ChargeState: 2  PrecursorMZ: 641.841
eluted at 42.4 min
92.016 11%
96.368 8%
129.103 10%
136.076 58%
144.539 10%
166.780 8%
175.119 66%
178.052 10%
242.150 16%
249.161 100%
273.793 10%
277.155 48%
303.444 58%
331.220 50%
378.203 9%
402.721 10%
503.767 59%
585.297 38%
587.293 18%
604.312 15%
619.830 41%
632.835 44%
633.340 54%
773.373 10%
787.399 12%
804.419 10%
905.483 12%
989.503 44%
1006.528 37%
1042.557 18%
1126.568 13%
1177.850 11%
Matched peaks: 136.08 immonium Y, 175.12 y1, 249.16 a2, 277.16 b2, 331.22 y2, 378.20 b3, 402.72 y7^2+, 503.77 y9^2+, 585.30 y10^2+, 587.29 y5-17, 604.31 y5, 632.84 parent-18^2+, 633.34 parent-18^2+ isotope, 787.40 y7-17, 905.48 y8, 989.50 y9-17, 1006.53 y9
Ranking:
1) LYTTTVSGERR (99%)
Modifications: none; Molecular formula: C54H91N17O19; Theoretical neutral mass: 1281.6677 Da; Intensity explained: 74%; Backbone bonds with an ion: 7 of 10; Source protein: ATP-dependent RNA helicase (Dvir\GJ19298, B4M1G4)

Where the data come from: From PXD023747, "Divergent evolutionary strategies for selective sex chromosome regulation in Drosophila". The specimen is from Drosophila virilis. The sample: treatment: FLAG pull-down of MSL2vir-FLAG; extract: anti-FLAG affinity purification, on-bead tryptic digest. Digested with trypsin. These are HCD spectra acquired on Q Exactive HF.